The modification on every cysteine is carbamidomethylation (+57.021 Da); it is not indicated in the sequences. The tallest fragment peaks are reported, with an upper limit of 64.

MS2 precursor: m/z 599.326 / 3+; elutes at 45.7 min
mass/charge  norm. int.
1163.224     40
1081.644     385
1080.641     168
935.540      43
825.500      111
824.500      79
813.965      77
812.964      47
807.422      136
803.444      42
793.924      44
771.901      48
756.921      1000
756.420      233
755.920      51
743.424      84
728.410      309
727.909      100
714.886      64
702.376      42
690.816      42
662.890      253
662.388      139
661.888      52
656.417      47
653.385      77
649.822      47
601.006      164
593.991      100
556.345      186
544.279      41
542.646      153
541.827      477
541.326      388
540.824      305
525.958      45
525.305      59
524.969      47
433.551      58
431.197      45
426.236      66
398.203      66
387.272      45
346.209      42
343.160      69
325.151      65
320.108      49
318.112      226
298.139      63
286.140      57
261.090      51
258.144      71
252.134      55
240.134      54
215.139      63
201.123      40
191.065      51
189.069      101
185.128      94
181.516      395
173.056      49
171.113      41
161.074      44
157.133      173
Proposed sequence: GDLGMEIPAEKVPLAQK
Match confidence: 90%
Elemental formula: C79H134N20O25S | Share of listed intensity explained: 25% | Cleavages seen: 7 of 16 | Protein match: Pyruvate kinase (CHLRE_05g234700v5, A0A2K3DST4) | Protein positions: 984-1000 | Order not fixed by the main ion series: G1-D2, E6-I7, P8-V12, P13-L14, A15-K17
Ion assignments: 346.209 is y3; 556.345 is y5; 1080.641 is y10; 540.824 is y10 2+; 661.888 is y12 2+; 755.920 is y14 2+; 173.056 is b2; 286.140 is b3; 343.160 is b4; 325.151 is b4-H2O; 258.144 is a3; 541.326 is y10 2+ M+1; 541.827 is y10 2+ M+2

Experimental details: This sample is of Chlamydomonas reinhardtii origin. Experimental condition: strain: CC-4422 (dhc1b-3, mt+); genotype: dhc1b-3 temperature-sensitive dynein-2 heavy chain mutant; material: cilia; treatment: 34 °C for 10 hours, in situ DSSO cross-linking; medium: Tris-acetate-phosphate (TAP); extract: DSSO cross-linked peptides, size exclusion chromatography fraction; fraction: SEC C4. Digestion protease: trypsin. MS/MS acquired on Orbitrap Eclipse.